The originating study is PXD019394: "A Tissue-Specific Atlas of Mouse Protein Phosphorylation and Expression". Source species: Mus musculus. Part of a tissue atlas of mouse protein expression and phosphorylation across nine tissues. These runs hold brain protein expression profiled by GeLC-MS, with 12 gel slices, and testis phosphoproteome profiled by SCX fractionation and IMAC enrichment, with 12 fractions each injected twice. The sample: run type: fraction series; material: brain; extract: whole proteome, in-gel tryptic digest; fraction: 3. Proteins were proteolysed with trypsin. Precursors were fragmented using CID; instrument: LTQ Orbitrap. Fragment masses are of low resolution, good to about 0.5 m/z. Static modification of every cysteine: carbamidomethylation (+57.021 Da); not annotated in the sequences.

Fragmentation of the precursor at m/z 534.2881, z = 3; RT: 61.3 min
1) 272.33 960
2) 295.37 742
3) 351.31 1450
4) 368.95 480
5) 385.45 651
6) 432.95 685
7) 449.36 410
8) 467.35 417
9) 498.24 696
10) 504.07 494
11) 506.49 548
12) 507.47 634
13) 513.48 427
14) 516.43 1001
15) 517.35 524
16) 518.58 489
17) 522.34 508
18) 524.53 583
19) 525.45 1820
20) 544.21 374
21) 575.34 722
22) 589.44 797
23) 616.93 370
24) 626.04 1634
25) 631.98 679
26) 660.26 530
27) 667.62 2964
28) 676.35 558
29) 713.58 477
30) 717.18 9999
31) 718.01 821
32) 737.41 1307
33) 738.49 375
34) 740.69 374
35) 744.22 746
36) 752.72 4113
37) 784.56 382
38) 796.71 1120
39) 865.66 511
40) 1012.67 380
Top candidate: PAVALHFQSIADGFK [99%]
Mods: none
Elemental formula: C75H113N19O20
Error: +1.0 ppm
Cleavages seen: 9 of 14
Precursor neutral mass: 1599.842 Da
Order taken from the database: S9-D12, G13-K15
Annotation: 351.31 = y3, 737.41 = y7, 865.66 = y8, 1012.67 = y9, 575.34 = y10²⁺, 631.98 = y11²⁺, 667.62 = y12²⁺, 717.18 = y13²⁺, 752.72 = y14²⁺, 589.44 = b6, 295.37 = b6²⁺, 368.95 = b7²⁺, 432.95 = b8²⁺, 626.04 = b12²⁺, 449.36 = y4-NH3, 738.49 = y7+i